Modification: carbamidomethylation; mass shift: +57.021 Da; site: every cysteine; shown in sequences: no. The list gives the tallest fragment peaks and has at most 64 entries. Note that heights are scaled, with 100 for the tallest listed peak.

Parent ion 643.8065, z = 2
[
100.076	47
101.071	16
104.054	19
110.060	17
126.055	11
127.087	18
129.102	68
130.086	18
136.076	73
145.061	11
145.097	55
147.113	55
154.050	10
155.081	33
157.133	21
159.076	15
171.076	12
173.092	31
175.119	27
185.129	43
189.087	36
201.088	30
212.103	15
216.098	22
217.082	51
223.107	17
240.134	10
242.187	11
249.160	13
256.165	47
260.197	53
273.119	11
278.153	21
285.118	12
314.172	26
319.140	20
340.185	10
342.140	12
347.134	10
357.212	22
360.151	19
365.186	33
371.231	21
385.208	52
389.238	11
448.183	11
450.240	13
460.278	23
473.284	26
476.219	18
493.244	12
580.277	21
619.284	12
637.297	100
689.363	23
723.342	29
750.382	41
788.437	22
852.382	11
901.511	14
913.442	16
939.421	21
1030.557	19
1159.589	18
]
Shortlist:
  ATGGSYIGSQSMK: 99%
Modifications: none | Formula: C53H87N15O20S | Monoisotopic mass: 1285.5973 Da | Explained intensity: 43% | Cleavages seen: 9 of 12 | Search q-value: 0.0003 | Residues the ladder does not order: A1-T2, G3-S5
Explained peaks: Imm-Q at 101.07; Imm-M at 104.05; y1-H2O+ at 129.10; y1-NH3+ at 130.09; Imm-Y at 136.08; a2+ at 145.10; y1+ at 147.11; b2-H2O+ at 155.08; b2+ at 173.09; b3-H2O+ at 212.10; int TGG at 216.10; int GSQ at 273.12; y2+ at 278.15; int GSQS at 360.15; y3+ at 365.19; y4-NH3+ at 476.22; y4+ at 493.24; y5+ at 580.28; y6-H2O+ at 619.28; y6+ at 637.30; y7+ at 750.38; y8+ at 913.44
Probably co-isolated: KEELVTDQAVR, charge 2, m/z 644.35; its peaks: y1+ at 175.12; y4+ at 473.28; y8+ at 901.51; y9+ at 1030.56; y10+ at 1159.59

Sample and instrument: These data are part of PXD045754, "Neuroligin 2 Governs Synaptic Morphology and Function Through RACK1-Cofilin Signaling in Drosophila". Species of origin: Drosophila melanogaster. The digesting enzyme was trypsin. Run on Q Exactive, fragmented with HCD.